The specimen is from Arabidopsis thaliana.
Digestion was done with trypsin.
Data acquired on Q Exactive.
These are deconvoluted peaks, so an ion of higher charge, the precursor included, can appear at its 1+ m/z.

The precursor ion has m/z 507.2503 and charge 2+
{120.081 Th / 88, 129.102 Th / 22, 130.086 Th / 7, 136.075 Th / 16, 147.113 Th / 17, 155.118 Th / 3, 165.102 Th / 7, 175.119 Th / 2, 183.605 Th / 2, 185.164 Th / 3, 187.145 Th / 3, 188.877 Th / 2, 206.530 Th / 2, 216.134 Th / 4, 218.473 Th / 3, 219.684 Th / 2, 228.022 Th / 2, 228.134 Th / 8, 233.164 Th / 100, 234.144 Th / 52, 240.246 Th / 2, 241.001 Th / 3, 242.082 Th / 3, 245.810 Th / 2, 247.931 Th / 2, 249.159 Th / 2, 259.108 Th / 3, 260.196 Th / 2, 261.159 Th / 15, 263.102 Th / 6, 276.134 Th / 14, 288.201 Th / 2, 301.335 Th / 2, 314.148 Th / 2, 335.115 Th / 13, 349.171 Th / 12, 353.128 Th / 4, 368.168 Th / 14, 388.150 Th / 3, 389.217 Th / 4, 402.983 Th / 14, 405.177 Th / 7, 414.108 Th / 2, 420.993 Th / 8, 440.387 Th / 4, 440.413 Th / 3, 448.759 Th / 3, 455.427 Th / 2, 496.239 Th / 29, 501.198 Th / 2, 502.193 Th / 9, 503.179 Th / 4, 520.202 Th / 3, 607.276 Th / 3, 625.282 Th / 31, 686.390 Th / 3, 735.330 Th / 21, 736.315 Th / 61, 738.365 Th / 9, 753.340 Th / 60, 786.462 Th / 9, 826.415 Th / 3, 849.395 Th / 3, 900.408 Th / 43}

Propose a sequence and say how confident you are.
LFQEFDSK [99%]

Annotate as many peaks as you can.
120.08: immonium F
129.10: y1-H2O
130.09: y1-NH3
147.11: y1
216.13: y2-H2O
233.16: a2
234.14: y2
261.16: b2
263.10: int FD
276.13: int FQ
349.17: y3
368.17: y6-H2O^2
389.22: b3
405.18: int FQE
496.24: y4
520.20: int QEFD
607.28: y5-H2O
625.28: y5
735.33: y6-H2O
736.32: y6-NH3
753.34: y6
900.41: y7

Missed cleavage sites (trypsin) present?
No site was missed.

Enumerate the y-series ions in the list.
y1, y2, y3, y4, y5, y6 and y7.

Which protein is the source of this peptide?
Protein TPLATE (TPLATE, F4J8D3), residues 191 to 198 (other genes whose proteins hold it: 4).

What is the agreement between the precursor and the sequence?
The expected m/z is 507.2506, making the error -0.5 ppm.